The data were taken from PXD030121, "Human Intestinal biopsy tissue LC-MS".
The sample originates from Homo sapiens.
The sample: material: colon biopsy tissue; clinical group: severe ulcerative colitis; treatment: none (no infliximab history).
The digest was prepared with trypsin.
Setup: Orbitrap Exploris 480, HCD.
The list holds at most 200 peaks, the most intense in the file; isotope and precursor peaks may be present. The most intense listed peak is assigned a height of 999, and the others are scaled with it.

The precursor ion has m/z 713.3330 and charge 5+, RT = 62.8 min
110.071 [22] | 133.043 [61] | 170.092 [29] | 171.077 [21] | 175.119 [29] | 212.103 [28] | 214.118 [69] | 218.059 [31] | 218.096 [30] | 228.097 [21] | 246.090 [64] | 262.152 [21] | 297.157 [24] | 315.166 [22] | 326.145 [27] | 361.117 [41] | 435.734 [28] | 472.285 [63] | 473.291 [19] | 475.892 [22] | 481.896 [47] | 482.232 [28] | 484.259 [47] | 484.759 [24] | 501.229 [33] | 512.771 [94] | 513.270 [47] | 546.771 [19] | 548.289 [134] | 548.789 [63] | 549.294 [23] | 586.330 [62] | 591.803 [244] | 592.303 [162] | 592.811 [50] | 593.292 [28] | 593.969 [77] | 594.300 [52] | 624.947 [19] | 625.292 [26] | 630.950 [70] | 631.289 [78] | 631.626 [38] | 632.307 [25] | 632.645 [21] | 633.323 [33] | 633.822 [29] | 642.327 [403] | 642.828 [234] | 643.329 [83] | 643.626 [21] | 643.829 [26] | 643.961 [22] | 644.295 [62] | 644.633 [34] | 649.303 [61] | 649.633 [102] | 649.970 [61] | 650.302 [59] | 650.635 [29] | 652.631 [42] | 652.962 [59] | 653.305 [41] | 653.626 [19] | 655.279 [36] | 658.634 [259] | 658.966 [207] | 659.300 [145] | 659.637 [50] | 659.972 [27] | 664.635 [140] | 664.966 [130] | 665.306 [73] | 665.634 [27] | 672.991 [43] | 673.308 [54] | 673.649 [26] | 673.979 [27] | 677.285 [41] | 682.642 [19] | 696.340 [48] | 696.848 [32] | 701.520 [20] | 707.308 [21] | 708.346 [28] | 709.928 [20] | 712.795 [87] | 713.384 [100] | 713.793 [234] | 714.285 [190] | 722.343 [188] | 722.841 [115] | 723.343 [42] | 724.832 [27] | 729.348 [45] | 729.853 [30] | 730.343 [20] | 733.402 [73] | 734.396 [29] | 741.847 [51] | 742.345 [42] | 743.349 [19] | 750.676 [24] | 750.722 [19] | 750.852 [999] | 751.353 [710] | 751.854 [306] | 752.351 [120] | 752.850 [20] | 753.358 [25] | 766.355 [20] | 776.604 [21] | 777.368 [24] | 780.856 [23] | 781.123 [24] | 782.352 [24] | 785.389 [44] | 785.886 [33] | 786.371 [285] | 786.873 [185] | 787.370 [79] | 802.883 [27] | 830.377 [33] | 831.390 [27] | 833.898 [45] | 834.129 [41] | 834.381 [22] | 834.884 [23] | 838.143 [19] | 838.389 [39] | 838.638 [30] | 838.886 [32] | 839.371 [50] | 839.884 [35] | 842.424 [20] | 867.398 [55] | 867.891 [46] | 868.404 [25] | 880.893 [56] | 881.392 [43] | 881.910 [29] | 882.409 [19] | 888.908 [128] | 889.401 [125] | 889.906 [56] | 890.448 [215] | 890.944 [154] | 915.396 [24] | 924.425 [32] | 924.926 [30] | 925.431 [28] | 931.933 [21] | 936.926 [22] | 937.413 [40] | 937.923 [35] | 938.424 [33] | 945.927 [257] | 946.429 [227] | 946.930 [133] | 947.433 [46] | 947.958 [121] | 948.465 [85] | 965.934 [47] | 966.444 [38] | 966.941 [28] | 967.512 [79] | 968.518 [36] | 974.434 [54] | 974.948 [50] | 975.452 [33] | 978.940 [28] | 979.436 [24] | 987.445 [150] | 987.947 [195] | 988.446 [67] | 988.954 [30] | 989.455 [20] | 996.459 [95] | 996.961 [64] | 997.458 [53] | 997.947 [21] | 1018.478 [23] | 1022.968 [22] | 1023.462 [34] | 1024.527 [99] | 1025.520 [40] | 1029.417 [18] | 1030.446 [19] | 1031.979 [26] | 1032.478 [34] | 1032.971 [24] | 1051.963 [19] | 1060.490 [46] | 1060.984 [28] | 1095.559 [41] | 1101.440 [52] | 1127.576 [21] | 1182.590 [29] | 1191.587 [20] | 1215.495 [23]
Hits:
#1 (carb)-GLTEGLHGFHVHEFGDNTAGC(cam)TSAGPHFNPLSR: 85%
#2 something else: 15%
Theoretical neutral mass: 3561.6232 Da
Precursor mass error: +1.5 ppm
Share of listed intensity explained: 61%
Measured neutral mass: 3561.629 Da
Residues the ladder does not order: G1-L2, E4-G5, L6-H10, H12-E13, G15-D16, P30-L31
Peak assignments:
110.071,immonium H
133.043,immonium C(cam)
175.119,y1
212.103,internal-NP
214.118,b2
218.059,internal-GC(cam)
262.152,y2
297.157,b3-H2O
315.166,b3
435.734,y7^2
472.285,y4
473.291,y4 isotope
481.896,y13^3
482.232,y13^3 isotope
484.259,y8^2
484.759,y8^2 isotope
501.229,b5
512.771,y9^2
513.270,y9^2 isotope
546.771,b10^2
548.289,y10^2
548.789,y10^2 isotope
549.294,y10^2 2nd isotope
586.330,y5
591.803,y11^2
592.303,y11^2 isotope
592.811,y11^2 2nd isotope
630.950,b17^3
631.289,b17^3 isotope
631.626,b17^3 2nd isotope
633.323,y12-H2O^2
633.822,y12-H2O^2 isotope
642.327,y12^2
642.828,y12^2 isotope
643.329,y12^2 2nd isotope
643.829,y12^2 3rd isotope
653.626,y19^3
664.635,b18^3
664.966,b18^3 isotope
665.306,b18^3 2nd isotope
709.928,parent-NH3^5
722.343,y13^2
722.841,y13^2 isotope
723.343,y13^2 2nd isotope
729.348,b13^2
729.853,b13^2 isotope
733.402,y6
741.847,y14-H2O^2
742.345,y14-H2O^2 isotope
750.852,y14^2
751.353,y14^2 isotope
751.854,y14^2 2nd isotope
752.351,y14^2 3rd isotope
777.368,y15-H2O^2
786.371,y15^2
786.873,y15^2 isotope
787.370,y15^2 2nd isotope
802.883,b14^2
888.908,b16^2
936.926,b17-H2O^2
937.413,b17-NH3^2
937.923,b17-NH3^2 isotope
938.424,b17-NH3^2 2nd isotope
945.927,b17^2
946.429,b17^2 isotope
946.930,b17^2 2nd isotope
947.433,b17^2 3rd isotope
967.512,y8
968.518,y8 isotope
987.445,b18-H2O^2
987.947,b18-H2O^2 isotope
988.446,b18-H2O^2 2nd isotope
988.954,b18-H2O^2 3rd isotope
996.459,b18^2
996.961,b18^2 isotope
997.458,b18^2 2nd isotope
1022.968,b19-H2O^2
1023.462,b19-NH3^2
1024.527,y9
1031.979,b19^2
1032.478,b19^2 isotope
1032.971,b19^2 2nd isotope
1051.963,b20-NH3^2
1060.490,b20^2
1060.984,b20^2 isotope
1095.559,y10
1182.590,y11
1191.587,b11